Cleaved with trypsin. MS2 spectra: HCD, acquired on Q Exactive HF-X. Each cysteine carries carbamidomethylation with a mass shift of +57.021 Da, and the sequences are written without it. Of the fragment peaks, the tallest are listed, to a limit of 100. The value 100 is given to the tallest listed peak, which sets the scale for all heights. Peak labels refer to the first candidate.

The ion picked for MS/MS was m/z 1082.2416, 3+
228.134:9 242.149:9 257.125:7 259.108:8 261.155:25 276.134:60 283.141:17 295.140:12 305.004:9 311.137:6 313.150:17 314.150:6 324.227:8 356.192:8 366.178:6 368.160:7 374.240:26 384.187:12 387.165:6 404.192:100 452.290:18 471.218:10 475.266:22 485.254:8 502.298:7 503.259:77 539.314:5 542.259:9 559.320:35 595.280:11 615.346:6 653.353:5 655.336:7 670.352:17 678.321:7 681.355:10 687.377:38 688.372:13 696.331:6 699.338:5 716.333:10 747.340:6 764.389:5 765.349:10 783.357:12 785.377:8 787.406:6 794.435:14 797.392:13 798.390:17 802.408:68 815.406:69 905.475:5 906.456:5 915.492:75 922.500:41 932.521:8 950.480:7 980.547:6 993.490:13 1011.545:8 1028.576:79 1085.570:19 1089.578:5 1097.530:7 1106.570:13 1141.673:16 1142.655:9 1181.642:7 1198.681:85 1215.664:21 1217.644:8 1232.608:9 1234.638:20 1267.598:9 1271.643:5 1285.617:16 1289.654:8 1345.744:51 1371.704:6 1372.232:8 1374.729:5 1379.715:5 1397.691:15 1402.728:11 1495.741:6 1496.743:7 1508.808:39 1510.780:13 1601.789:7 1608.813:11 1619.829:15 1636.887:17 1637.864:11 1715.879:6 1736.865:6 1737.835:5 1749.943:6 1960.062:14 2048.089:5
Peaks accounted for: 261.155: y2+ +NK, 374.240: y3+ +L, 502.298: y4+ +Q, 559.320: y5+ +G, 687.377: y6+ +Q, 802.408: y7+ +D, 915.492: y8+ +L, 1028.576: y9+ +L, 1141.673: y10+ +I, 1198.681: y11+ +G, 1345.744: y12+ +F, 1508.808: y13+ +Y, 1636.887: y14+ +Q, 1749.943: y15+ +L, 1960.062: y17+ +PL, 980.547: y17++, 1215.664: y22++, 1371.704: y25++ +PSQ, 276.134: b2+ +FQ, 404.192: b3+ +Q, 503.259: b4+ +V, 815.406: b7+ +PSQ, 1097.530: b10+ +PGQ, 1285.617: b12+ +TS, 1495.741: b14+ +PL, 1608.813: b15+ +L, 1736.865: b16+ +Q, 670.352: y6-NH3+, 785.377: y7-NH3+, 1011.545: y9-NH3+, 1181.642: y11-NH3+, 1619.829: y14-NH3+, 259.108: b2-NH3+, 387.165: b3-NH3+, 485.254: b4-H2O+, 797.392: b7-H2O+, 798.390: b7-NH3+, 1267.598: b12-H2O+, 475.266: a4+, 787.406: a7+, 228.134: QV internal, 242.149: LQ internal, 257.125: QQ internal, 283.141: QPG internal, 295.140: PSQ-H2O internal, 311.137: YF internal, 313.150: PSQ internal, 324.227: PLL internal, 356.192: QQV internal, 368.160: YFG internal, 384.187: PGQT internal, 471.218: PGQTS internal, 595.280: PSQPGQ internal, 615.346: PLLQY internal, 1496.743: b14+ isotope
Hits: {"FQQVPSQPGQTSPLLQYFGILLDQGQLNK": "99%"}
Mods: none
Formula: C148H230N38O44
Calculated monoisotopic mass: 3243.6928 Da
Mass error: +3.1 ppm
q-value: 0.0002
Observed mass: 3243.703 Da